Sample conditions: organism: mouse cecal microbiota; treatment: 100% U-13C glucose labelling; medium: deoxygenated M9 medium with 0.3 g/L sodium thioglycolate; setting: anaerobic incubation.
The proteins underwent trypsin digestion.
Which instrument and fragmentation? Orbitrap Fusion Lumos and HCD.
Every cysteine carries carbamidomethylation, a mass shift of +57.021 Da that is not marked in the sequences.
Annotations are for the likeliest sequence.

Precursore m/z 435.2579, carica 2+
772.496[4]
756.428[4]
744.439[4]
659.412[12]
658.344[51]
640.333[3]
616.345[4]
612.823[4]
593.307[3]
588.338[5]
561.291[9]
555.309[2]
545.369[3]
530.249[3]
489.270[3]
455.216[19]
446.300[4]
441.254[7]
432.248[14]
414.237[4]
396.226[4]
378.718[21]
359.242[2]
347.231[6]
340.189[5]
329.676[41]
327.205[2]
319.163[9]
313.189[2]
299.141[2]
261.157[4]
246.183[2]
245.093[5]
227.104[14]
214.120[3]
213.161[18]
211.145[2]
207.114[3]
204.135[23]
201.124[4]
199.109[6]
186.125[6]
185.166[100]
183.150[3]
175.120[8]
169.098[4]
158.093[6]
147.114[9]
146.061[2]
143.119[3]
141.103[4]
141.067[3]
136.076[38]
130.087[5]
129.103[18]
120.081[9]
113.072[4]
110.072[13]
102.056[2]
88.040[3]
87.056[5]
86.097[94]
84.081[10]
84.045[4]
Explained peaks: 147.114 is y1 +K, 204.135 is y2 +G, 261.157 is y3 +G, 489.270 is y5 +LN[Deamidated], 588.338 is y6 +V, 756.428 is y8 +PA, 378.718 is y8 2+, 211.145 is b2 +IP, 129.103 is y1-H2O, 130.087 is y1-NH3, 186.125 is y2-H2O, 183.150 is a2, 84.081 is imm K-NH3, 86.097 is imm L/I
Rank 1: IPAVLN[Deamidated]GGK (90%)
Modified residues: deamidation on N6
Molecular formula: C39H68N10O12
Monoisotopic mass: 868.5018 Da
Error: -0.7 ppm
Matched intensity: 30%
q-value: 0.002
Measured neutral mass: 868.501 Da
Order not shown by the fragments: L5-N6